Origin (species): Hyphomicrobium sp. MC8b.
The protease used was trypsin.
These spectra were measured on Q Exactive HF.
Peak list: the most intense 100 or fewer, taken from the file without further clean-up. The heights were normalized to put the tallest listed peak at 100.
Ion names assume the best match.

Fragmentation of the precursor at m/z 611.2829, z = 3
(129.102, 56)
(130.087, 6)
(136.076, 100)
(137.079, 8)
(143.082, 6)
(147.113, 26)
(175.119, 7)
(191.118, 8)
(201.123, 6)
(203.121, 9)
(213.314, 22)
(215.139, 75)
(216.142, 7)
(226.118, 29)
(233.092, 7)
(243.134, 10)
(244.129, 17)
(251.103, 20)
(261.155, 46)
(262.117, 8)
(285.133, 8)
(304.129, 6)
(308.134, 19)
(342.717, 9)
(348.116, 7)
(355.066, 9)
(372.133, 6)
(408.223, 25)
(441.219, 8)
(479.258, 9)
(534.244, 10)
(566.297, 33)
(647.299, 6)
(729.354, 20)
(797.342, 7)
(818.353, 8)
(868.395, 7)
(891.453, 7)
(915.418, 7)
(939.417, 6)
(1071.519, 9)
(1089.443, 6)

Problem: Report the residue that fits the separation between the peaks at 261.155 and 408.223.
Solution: They sit 147.068 apart, and that matches phenylalanine (F) (residue mass 147.068).

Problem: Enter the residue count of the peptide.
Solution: 16 amino acid residues.

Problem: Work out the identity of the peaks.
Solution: 147.113 y1 +K; 261.155 y2 +N; 408.223 y3 +F; 479.258 y4 +A; 566.297 y5 +S; 729.354 y6 +Y; 915.418 y8 +AD; 1071.519 y10 +GV; 243.134 b2 +LE; 818.353 b7; 129.102 y1-H2O; 130.087 y1-NH3; 244.129 y2-NH3; 215.139 a2; 233.092 internal YS-H2O; 251.103 internal YS; 262.117 internal FN; 285.133 internal HF; 372.133 internal SM(ox)H; 136.076 imm Y; 137.079 imm Y M+1; 216.142 a2 M+1

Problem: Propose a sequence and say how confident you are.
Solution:
1. LESM(ox)HFGVADYSAFNK	very high, 99%